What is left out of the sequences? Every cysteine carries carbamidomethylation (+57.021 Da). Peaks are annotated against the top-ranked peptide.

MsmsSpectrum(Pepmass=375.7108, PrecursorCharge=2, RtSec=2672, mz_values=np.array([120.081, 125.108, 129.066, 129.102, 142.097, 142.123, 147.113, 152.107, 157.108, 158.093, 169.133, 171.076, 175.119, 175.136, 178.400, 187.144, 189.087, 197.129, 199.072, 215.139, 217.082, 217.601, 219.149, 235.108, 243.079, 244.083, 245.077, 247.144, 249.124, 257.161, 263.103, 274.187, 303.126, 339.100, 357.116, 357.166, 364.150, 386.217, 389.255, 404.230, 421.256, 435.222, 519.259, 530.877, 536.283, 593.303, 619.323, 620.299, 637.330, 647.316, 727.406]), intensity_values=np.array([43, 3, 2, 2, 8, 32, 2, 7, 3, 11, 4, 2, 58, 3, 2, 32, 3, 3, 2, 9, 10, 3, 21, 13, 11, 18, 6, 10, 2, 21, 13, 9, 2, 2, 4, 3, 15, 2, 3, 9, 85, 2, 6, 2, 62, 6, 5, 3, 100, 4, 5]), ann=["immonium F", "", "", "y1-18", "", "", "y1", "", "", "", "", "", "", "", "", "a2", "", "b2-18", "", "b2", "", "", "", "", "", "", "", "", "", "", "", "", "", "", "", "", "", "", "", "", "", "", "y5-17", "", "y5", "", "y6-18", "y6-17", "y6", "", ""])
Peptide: LTANGFK
Assignment confidence: likely, 65%

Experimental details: Cleaved with trypsin. Acquisition was done on Q Exactive HF.